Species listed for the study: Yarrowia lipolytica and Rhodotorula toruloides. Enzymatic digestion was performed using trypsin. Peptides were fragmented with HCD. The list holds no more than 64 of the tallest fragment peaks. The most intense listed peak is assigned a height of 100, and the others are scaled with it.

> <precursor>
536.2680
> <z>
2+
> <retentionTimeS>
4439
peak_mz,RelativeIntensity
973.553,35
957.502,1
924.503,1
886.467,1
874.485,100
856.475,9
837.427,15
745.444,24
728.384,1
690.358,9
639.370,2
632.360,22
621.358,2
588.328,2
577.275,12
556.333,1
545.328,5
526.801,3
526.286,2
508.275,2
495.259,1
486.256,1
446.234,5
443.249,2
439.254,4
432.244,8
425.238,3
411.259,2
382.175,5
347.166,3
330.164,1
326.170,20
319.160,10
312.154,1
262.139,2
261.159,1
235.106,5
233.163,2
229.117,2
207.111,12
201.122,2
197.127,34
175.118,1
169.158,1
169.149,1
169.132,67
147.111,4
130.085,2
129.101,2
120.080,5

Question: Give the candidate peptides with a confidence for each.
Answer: SFFLMVGDR (0.99)

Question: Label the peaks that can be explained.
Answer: {"120.08": "imm(F)", "175.12": "y1", "207.11": "a2", "235.11": "b2", "347.17": "y3", "382.18": "b3", "446.23": "y4", "495.26": "b4", "577.28": "y5", "690.36": "y6", "837.43": "y7"}

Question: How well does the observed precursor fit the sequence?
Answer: The error is -0.4 ppm, given a calculated m/z of 536.2682.